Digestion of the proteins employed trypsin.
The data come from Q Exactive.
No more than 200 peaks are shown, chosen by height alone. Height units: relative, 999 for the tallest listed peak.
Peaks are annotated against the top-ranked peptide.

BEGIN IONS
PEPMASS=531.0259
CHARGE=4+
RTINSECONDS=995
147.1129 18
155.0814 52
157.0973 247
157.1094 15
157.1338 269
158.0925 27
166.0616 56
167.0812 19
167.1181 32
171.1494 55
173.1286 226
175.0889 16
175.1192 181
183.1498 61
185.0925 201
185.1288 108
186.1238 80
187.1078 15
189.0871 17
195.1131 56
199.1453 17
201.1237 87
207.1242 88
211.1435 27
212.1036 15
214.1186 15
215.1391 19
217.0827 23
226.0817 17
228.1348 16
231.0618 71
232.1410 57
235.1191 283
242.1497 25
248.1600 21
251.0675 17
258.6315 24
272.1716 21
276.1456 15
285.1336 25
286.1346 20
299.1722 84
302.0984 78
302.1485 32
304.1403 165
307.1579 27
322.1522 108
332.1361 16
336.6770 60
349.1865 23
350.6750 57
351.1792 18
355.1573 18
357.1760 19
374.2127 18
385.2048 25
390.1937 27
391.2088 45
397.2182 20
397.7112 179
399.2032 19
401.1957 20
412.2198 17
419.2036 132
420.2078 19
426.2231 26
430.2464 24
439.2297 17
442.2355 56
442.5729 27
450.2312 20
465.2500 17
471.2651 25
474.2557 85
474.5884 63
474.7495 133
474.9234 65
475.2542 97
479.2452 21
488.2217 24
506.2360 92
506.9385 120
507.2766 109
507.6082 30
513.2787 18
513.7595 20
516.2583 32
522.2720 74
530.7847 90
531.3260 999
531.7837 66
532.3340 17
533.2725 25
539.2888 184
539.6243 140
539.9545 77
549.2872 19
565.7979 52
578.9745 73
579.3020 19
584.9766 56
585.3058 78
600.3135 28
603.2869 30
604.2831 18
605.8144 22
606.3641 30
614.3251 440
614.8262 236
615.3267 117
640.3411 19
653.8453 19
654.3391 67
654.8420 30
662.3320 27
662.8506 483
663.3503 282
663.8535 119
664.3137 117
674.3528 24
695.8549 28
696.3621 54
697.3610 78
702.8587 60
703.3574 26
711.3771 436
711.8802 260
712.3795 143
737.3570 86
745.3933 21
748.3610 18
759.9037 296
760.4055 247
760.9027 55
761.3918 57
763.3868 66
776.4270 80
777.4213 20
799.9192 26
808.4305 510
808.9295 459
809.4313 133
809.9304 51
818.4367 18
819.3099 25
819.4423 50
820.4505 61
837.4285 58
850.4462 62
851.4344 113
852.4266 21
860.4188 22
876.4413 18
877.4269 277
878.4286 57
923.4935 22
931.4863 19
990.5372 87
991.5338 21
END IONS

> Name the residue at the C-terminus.
Arginine, i.e. R.

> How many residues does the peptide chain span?
Number of residues: 19.

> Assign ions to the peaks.
- 175.12: y1
- 439.23: y3
- 837.43: y7
- 565.80: y9^2
- 614.33: y10^2
- 662.85: y11^2
- 442.24: y11^3
- 711.38: y12^2
- 759.90: y13^2
- 506.94: y13^3
- 808.43: y14^2
- 539.29: y14^3
- 584.98: y15^3
- 185.09: b2
- 506.24: b5
- 603.29: b6
- 302.15: b6^2
- 350.68: b7^2
- 399.20: b8^2
- 157.11: y1-18
- 158.09: y1-17
- 605.81: y10-17^2
- 653.85: y11-18^2
- 654.34: y11-17^2
- 702.86: y12-17^2
- 799.92: y14-17^2
- 167.08: b2-18
- 488.22: b5-18
- 390.19: b8-18^2
- 876.44: b9-18
- 157.10: a2
- 167.12: int(PP-28)
- 195.11: int(PP)
- 207.12: int(PH-28)
- 235.12: int(PH)
- 304.14: int(SPH-18)
- 322.15: int(SPH)
- 419.20: int(PSPH)
- 516.26: int(PSPHP)
- 351.18: b7^2 13C
- 420.21: int(PSPH) 13C
- 442.57: y11^3 13C
- 507.28: y13^3 13C
- 507.61: y13^3 13C2
- 539.62: y14^3 13C
- 539.95: y14^3 13C2
- 585.31: y15^3 13C
- 614.83: y10^2 13C
- 615.33: y10^2 13C2
- 654.84: y11-17^2 13C
- 663.35: y11^2 13C
- 663.85: y11^2 13C2
- 703.36: y12-17^2 13C
- 711.88: y12^2 13C
- 712.38: y12^2 13C2
- 760.41: y13^2 13C
- 760.90: y13^2 13C2
- 808.93: y14^2 13C
- 809.43: y14^2 13C2
- 809.93: y14^2 13C3

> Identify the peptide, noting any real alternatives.
SPSPHPPPPPHRPVAMTYR
Confidence: 99%

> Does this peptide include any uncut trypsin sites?
No.

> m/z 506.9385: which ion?
The peak at m/z 506.9385 is y13^3: the last 13 residues (PPPPHRPVAMTYR), charge 3+.